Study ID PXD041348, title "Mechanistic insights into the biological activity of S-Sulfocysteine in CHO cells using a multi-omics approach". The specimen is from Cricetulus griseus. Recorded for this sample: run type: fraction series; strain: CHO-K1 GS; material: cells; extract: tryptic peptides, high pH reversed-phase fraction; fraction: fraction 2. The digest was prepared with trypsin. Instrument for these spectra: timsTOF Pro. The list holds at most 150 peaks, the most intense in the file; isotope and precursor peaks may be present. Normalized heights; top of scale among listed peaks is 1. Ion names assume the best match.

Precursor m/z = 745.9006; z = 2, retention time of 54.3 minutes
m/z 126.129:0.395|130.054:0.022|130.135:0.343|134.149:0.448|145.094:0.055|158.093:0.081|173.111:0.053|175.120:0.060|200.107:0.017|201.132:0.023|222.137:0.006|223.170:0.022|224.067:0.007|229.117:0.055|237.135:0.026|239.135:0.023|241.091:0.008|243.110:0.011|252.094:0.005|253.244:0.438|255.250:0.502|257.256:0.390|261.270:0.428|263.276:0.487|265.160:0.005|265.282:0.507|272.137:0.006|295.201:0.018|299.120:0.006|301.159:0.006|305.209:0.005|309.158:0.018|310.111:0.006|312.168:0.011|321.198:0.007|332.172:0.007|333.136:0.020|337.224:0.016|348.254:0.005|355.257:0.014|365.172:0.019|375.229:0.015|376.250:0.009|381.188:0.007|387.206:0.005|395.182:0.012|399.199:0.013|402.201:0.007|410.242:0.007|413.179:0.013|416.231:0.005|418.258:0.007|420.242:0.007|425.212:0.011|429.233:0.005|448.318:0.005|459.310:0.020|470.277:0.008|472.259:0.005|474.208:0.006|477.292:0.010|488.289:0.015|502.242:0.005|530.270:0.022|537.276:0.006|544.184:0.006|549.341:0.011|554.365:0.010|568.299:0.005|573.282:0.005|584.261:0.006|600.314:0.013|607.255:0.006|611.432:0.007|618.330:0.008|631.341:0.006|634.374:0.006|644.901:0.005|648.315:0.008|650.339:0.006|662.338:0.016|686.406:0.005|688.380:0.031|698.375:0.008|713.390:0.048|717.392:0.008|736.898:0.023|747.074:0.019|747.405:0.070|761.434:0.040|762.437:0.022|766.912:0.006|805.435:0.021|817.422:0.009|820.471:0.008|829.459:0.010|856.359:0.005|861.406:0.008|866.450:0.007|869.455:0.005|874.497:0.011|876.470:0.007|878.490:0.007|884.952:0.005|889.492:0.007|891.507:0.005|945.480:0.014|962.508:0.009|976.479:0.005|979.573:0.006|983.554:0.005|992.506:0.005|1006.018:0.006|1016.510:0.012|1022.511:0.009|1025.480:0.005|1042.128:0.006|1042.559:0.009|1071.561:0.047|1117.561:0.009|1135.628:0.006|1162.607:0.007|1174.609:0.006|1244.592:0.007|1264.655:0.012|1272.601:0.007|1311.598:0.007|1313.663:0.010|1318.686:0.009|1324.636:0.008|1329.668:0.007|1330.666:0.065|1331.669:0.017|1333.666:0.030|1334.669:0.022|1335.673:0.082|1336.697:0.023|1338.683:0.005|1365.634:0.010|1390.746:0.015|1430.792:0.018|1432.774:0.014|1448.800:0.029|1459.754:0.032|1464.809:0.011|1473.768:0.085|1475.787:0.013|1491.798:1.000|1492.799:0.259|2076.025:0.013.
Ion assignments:
ion	m/z
reporter ion	126.129
reporter ion	130.135
reporter ion	134.149
y1-NH3	158.093
y1	175.120
y6^2	309.158
y3-NH3	312.168
y4-NH3	399.199
y4	416.231
b1	420.242
y5	530.270
b3	662.338
parent-H2O^2	736.898
y8	829.459
b5	874.497
y10	1071.561
b8	1162.607
Assignment: [+304.2071]-DNQVLSNSGPR 0.90
PTMs: a TMTpro tag on the N-terminus; Formula: C55[13C]7H104N18[15N]2O22; Theoretical neutral mass: 1489.7810 Da; Intensity explained: 21%; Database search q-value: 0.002; Precursor neutral mass: 1489.787 Da